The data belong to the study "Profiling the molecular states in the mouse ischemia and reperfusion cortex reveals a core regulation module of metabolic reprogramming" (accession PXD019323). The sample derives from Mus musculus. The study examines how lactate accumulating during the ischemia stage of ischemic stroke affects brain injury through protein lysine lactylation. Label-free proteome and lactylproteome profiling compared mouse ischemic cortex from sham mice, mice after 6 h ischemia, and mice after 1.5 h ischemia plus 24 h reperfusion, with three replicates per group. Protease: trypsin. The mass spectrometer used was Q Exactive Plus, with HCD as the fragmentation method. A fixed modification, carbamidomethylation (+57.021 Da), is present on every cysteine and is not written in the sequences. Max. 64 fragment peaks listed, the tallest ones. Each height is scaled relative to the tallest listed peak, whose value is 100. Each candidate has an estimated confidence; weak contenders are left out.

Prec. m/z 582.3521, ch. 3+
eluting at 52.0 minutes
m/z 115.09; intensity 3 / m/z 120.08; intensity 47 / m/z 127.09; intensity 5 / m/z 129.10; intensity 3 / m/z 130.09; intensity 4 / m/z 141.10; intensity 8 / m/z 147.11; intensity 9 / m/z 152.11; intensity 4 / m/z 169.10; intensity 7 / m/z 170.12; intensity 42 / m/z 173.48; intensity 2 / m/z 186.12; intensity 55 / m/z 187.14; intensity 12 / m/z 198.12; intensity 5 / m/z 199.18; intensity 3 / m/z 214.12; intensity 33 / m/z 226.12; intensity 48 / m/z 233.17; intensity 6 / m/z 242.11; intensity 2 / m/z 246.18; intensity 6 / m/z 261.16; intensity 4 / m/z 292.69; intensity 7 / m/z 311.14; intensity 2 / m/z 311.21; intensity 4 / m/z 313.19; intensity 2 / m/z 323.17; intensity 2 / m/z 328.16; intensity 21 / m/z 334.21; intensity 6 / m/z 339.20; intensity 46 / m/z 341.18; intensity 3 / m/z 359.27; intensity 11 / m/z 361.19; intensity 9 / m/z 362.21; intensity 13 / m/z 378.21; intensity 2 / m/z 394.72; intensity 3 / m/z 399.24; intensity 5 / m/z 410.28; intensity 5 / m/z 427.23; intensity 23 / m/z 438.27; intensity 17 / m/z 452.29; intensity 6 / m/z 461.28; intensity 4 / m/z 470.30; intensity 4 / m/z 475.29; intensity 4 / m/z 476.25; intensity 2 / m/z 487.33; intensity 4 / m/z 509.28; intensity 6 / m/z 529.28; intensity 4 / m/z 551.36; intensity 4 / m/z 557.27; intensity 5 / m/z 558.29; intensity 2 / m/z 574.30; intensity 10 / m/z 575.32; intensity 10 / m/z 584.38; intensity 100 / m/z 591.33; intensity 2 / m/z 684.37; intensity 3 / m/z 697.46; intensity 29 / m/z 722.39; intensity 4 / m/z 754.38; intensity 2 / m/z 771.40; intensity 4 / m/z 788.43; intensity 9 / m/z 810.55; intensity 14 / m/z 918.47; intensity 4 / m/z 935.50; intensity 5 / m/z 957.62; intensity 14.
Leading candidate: NVNVFK(+86.04)FIIPQIVK, 90%
Chemical formula: C85H137N19O20
Bond coverage: 12 of 13
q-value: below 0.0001
Protein: L-lactate dehydrogenase B chain (Ldhb, P16125)
Protein positions: 114-127
Species: Mus musculus
Measured neutral mass: 1744.034 Da
Peak labels: 584.38 y5, 186.12 a2, 226.12 int(PQ), 120.08 Imm-F, 339.20 int(IPQ), 214.12 b2, 697.46 y6, 427.23 b4, 328.16 b3, 438.27 int(PQIV), 957.62 y8, 810.55 y7, 362.21 int(FK(+86.04)), 359.27 y3, 574.30 b5, 788.43 b6, 147.11 y1, 361.19 int(NVF), 292.69 y5(2+), 452.29 int(IIPQ), 233.17 int(FI-28), 509.28 int(FK(+86.04)F), 334.21 int(FK(+86.04)-28), 246.18 y2, 935.50 b7, 399.24 a4, 557.27 b5-17, 198.12 int(PQ-28), 771.40 b6-17, 487.33 y4, 461.28 int(VFK(+86.04)), 918.47 b7-17, 261.16 int(FI), 475.29 int(K(+86.04)FI), 130.09 y1-17, 470.30 y4-17, 394.72 b6(2+), 129.10 y1-18, 313.19 int(VNV), 311.14 b3-17